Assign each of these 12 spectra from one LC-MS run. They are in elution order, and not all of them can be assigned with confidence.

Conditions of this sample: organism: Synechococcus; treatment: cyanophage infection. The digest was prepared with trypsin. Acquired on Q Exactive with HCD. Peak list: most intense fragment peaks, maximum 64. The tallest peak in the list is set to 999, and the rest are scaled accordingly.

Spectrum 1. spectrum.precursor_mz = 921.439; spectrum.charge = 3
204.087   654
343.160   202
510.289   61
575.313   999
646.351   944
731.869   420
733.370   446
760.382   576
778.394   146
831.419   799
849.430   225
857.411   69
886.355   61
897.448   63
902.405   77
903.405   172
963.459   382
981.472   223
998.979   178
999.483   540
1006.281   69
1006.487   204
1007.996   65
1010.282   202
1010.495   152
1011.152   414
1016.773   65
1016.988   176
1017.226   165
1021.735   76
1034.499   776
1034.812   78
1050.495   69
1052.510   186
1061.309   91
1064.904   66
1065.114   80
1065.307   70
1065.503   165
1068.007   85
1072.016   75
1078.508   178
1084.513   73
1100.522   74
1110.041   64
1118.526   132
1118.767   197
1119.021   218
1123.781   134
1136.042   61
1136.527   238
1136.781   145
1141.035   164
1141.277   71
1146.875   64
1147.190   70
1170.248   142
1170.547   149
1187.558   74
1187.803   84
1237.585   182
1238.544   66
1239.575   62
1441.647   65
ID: no peptide assigned

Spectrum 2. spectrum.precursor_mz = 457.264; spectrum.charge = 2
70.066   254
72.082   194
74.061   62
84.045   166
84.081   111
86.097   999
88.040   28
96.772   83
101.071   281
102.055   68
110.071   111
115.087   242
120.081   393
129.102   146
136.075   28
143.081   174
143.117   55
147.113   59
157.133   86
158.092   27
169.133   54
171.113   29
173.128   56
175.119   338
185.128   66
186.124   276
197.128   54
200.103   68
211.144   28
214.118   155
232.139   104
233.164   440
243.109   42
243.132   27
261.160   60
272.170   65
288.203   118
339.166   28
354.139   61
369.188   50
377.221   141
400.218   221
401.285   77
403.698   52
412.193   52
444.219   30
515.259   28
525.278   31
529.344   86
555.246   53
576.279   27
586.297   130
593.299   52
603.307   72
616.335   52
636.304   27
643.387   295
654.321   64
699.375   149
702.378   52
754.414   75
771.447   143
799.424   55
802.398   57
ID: AAQNQLLR
Reliability: strong
Chemical formula: C38H68N14O12
Matched peaks: 175.119 y(1) | 288.203 y(2) | 401.285 y(3) | 529.344 y(4) | 643.387 y(5) | 771.447 y(6) | 143.081 b(2) | 158.092 y(1)-NH3 | 754.414 y(6)-NH3 | 115.087 a(2) | 84.045 Imm-Q-NH3 | 86.097 Imm-L/I | 101.071 Imm-Q

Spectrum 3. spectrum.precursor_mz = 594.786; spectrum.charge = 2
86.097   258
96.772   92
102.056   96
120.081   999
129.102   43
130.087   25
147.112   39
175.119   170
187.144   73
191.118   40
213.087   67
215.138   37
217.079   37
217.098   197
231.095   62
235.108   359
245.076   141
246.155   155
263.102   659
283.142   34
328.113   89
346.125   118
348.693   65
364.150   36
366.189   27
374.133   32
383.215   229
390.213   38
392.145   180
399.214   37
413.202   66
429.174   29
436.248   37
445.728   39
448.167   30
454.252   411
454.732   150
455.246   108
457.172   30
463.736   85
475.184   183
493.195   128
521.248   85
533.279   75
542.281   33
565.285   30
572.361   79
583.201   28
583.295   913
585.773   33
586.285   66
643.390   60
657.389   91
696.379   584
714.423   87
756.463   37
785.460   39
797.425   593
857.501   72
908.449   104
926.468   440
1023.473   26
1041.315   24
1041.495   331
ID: FDETAEAHIR
Reliability: moderate
Matched peaks: 175.119 y(1) | 696.379 y(6) | 348.693 y(6)^2+ | 797.425 y(7) | 399.214 y(7)^2+ | 926.468 y(8) | 463.736 y(8)^2+ | 1041.495 y(9) | 521.248 y(9)^2+ | 263.102 b(2) | 392.145 b(3) | 493.195 b(4) | 390.213 y(7)-H2O^2+ | 454.732 y(8)-H2O^2+ | 374.133 b(3)-H2O | 475.184 b(4)-H2O | 235.108 a(2) | 364.150 a(3) | 213.087 internal-ET-H2O | 231.095 internal-ET | 245.076 internal-DE | 328.113 internal-DET-H2O | 346.125 internal-DET | 86.097 Imm-L/I | 102.056 Imm-E | 120.081 Imm-F

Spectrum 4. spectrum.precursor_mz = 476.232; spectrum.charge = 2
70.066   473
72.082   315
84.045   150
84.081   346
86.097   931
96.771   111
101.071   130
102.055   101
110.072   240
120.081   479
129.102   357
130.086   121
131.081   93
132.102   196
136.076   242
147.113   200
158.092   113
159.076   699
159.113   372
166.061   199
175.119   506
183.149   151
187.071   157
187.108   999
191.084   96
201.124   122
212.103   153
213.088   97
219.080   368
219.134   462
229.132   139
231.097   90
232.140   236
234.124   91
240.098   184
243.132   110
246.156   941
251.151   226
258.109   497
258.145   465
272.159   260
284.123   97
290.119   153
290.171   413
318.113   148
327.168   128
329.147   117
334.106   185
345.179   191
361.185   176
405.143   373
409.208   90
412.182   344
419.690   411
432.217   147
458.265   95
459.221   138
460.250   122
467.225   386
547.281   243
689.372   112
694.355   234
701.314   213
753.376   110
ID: QEFSVEGR
Reliability: strong
Chemical formula: C40H62N12O15
Matched peaks: 175.119 y(1) | 232.140 y(2) | 361.185 y(3) | 460.250 y(4) | 547.281 y(5) | 694.355 y(6) | 258.109 b(2) | 158.092 y(1)-NH3 | 240.098 b(2)-H2O | 101.071 a(1) | 467.225 parent-H2O^2+ | 72.082 Imm-V | 84.045 Imm-E-H2O | 102.055 Imm-E | 120.081 Imm-F

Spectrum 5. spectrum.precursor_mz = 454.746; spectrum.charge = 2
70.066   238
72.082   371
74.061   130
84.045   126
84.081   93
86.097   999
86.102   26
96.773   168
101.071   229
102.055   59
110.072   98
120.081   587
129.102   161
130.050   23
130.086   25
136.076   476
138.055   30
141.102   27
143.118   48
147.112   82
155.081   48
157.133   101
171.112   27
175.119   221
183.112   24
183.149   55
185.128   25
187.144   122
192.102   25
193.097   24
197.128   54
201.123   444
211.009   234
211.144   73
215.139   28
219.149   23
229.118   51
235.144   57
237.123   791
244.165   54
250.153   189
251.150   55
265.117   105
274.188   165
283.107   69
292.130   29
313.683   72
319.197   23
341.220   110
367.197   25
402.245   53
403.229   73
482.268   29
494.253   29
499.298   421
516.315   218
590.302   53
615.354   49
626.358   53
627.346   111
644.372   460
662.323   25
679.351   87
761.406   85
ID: TYQLEVR
Reliability: moderate
Matched peaks: 175.119 y(1) | 274.188 y(2) | 403.229 y(3) | 516.315 y(4) | 644.372 y(5) | 265.117 b(2) | 626.358 y(5)-H2O | 627.346 y(5)-NH3 | 313.683 y(5)-H2O^2+ | 74.061 a(1) | 237.123 a(2) | 201.123 internal-EV-CO | 229.118 internal-EV | 292.130 internal-YQ | 72.082 Imm-V | 84.045 Imm-E-H2O | 86.097 Imm-L/I | 101.071 Imm-Q | 102.055 Imm-E | 136.076 Imm-Y

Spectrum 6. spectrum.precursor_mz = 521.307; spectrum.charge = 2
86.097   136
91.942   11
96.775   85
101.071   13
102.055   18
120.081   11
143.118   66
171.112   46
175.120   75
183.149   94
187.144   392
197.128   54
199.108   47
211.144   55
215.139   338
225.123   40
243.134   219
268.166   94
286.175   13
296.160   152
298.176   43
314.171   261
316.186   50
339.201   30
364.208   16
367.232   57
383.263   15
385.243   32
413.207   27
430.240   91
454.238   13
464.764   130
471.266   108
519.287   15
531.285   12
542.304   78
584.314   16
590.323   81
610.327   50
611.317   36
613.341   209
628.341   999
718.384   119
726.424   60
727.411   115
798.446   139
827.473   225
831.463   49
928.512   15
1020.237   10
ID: TITIAAPGAAR
Reliability: strong
Chemical formula: C45H80N14O14
Matched peaks: 175.120 y(1) | 471.266 y(5) | 542.304 y(6) | 613.341 y(7) | 726.424 y(8) | 827.473 y(9) | 215.139 b(2) | 316.186 b(3) | 454.238 y(5)-NH3 | 197.128 b(2)-H2O | 298.176 b(3)-H2O | 187.144 a(2) | 268.166 internal-TIA-H2O | 286.175 internal-TIA | 86.097 Imm-L/I

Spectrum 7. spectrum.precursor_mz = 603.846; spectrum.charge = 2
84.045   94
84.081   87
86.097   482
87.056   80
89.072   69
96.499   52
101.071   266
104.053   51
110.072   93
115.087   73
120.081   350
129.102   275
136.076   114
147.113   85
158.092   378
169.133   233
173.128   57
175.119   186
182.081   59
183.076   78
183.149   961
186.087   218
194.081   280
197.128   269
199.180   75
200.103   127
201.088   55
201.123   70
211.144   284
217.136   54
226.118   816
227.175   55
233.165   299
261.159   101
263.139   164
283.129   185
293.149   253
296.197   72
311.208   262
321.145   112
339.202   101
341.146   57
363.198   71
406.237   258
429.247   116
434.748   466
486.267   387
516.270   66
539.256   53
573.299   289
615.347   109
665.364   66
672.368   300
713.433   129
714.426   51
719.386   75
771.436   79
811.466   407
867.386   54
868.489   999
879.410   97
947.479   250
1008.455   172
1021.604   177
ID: none found

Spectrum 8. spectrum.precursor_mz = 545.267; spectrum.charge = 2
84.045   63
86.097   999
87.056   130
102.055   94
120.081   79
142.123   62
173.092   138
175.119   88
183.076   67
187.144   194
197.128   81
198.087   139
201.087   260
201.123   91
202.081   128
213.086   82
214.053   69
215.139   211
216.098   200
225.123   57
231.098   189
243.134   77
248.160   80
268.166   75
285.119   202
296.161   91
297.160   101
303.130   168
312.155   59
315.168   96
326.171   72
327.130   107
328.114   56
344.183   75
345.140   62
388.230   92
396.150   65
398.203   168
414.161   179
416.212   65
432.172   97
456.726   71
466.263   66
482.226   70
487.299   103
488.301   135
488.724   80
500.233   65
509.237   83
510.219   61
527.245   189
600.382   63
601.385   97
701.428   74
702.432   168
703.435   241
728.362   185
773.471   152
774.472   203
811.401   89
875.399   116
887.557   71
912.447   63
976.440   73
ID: no reliable match

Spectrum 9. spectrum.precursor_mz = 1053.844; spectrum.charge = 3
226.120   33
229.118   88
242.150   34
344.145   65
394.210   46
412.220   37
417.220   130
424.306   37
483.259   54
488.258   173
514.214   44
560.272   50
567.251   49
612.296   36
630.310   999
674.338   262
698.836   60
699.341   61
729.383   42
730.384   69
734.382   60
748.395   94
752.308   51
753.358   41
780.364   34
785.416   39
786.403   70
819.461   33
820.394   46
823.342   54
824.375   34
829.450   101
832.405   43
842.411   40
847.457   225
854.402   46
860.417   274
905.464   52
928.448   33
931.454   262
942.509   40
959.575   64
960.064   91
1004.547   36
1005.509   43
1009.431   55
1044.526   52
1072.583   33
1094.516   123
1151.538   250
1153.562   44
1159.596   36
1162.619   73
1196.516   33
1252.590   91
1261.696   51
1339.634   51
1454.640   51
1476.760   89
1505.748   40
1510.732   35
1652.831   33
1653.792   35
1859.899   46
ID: unidentified

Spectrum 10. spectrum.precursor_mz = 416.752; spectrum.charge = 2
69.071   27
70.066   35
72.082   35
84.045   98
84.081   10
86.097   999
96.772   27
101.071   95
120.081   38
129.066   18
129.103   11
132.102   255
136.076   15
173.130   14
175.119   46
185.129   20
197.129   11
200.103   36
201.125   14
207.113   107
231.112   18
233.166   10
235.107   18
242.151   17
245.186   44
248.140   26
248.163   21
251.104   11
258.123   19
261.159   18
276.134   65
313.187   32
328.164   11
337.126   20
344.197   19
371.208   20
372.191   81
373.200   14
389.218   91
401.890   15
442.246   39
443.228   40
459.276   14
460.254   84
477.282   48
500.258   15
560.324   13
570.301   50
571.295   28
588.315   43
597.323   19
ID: QFLAQIL
Reliability: moderate
Matched peaks: 132.102 y(1) | 245.186 y(2) | 276.134 b(2) | 389.218 b(3) | 460.254 b(4) | 588.315 b(5) | 258.123 b(2)-H2O | 371.208 b(3)-H2O | 372.191 b(3)-NH3 | 442.246 b(4)-H2O | 443.228 b(4)-NH3 | 570.301 b(5)-H2O | 101.071 a(1) | 248.140 a(2) | 560.324 a(5) | 185.129 internal-LA | 200.103 internal-AQ | 233.166 internal-FL-CO | 242.151 internal-QI | 261.159 internal-FL | 313.187 internal-LAQ | 84.045 Imm-Q-NH3 | 86.097 Imm-L/I | 120.081 Imm-F

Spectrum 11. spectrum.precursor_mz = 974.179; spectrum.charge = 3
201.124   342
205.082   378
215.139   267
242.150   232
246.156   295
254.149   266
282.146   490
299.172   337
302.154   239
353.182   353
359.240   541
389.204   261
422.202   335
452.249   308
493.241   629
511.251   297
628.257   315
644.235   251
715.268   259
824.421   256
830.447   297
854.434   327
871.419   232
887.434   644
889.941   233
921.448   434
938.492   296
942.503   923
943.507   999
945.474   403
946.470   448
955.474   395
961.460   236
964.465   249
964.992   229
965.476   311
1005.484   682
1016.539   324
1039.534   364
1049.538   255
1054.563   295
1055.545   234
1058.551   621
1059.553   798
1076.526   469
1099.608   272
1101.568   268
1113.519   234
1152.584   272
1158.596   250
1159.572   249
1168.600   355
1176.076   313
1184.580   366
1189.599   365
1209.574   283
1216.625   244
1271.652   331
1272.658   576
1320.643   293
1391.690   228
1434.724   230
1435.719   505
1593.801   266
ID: no reliable match

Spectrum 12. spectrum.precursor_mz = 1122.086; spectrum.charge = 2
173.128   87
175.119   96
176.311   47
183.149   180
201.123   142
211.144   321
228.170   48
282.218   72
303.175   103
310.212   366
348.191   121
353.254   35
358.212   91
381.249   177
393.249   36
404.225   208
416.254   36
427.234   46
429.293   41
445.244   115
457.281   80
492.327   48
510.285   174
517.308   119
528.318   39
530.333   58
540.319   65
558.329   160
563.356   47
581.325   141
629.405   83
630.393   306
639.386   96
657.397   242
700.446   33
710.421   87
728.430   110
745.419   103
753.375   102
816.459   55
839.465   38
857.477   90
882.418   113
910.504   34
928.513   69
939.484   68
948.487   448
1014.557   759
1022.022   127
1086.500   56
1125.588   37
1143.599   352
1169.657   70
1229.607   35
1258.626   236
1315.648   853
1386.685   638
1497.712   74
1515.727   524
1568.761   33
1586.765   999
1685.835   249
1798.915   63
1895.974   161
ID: ALFPIVDAASDEPTADLLTQR
Reliability: very strong
Chemical formula: C99H159N25O34
Matched peaks: 175.119 y(1) | 303.175 y(2) | 404.225 y(3) | 517.308 y(4) | 630.393 y(5) | 745.419 y(6) | 816.459 y(7) | 1014.557 y(9) | 1143.599 y(10) | 1258.626 y(11) | 1229.607 b(12) | 1125.588 y(10)-H2O | 310.212 internal-PIV | 358.212 internal-LFP | 457.281 internal-FPIV